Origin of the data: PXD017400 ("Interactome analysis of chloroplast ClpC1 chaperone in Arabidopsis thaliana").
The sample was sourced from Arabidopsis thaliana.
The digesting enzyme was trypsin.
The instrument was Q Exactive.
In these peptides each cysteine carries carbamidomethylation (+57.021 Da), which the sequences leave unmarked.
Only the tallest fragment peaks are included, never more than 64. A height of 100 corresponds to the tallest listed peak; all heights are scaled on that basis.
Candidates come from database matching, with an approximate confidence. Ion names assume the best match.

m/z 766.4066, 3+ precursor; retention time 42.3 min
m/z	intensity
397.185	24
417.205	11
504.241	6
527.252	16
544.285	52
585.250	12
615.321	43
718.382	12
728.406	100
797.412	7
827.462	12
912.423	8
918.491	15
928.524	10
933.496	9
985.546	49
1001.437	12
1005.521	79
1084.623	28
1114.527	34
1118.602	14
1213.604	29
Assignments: b4 (417.21), y5-NH3 (527.25), y5 (544.29), internal PSEVGD (585.25), y6 (615.32), y7 (728.41), y8 (827.46), y9 (928.52), y10 (985.55), b10 (1001.44), y11 (1084.62), b11 (1114.53), b12 (1213.60)
Possible peptides:
  TSLDPSEVGDIVVGTVIAPGSQR: 90%
Precursor error: +3.0 ppm; Cleavages seen: 10 of 22; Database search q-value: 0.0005; Neutral mass: 2296.198 Da